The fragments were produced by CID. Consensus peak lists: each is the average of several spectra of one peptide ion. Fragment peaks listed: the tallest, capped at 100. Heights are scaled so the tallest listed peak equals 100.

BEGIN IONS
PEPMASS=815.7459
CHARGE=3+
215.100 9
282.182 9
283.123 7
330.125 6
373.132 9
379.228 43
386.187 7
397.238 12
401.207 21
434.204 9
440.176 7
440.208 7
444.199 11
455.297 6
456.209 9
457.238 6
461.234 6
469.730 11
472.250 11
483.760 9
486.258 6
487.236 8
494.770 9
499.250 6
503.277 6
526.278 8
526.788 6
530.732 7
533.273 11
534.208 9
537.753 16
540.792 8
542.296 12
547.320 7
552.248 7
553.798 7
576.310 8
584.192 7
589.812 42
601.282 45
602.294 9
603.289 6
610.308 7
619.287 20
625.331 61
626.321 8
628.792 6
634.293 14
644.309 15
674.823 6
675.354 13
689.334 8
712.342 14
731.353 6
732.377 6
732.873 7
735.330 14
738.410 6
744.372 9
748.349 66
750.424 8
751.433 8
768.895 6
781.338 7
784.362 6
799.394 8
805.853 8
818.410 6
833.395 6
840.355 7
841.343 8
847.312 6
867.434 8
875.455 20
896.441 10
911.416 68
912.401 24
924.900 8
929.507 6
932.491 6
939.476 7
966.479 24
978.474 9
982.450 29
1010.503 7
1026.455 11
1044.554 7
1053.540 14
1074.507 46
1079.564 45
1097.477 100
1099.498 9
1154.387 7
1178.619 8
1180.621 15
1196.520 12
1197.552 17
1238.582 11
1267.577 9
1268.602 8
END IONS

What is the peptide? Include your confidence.
  AILVGHSAGC[+57.0215]LVAVDAYFEAPER (0.99)

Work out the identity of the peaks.
- 215.100: internal VD
- 401.207: y3
- 440.176: internal YFE
- 456.209: y7²⁺
- 472.250: y4
- 589.812: b12²⁺
- 601.282: y5
- 602.294: y5 13C
- 603.289: y5 13C2
- 625.331: b13²⁺
- 634.293: y11²⁺
- 674.823: y12-H2O²⁺
- 732.377: b15²⁺
- 732.873: b15²⁺ 13C
- 748.349: y6
- 911.416: y7
- 966.479: b10
- 978.474: b19-H2O²⁺
- 982.450: y8
- 1074.507: y20²⁺
- 1079.564: b11
- 1097.477: y9
- 1178.619: b12
- 1267.577: y11

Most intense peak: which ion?
What appears at m/z 1097.477 is y9, namely the last 9 residues (DAYFEAPER), charge 1+.

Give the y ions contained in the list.
y3, y4, y5, y6, y7, y8, y9, y11 and y20.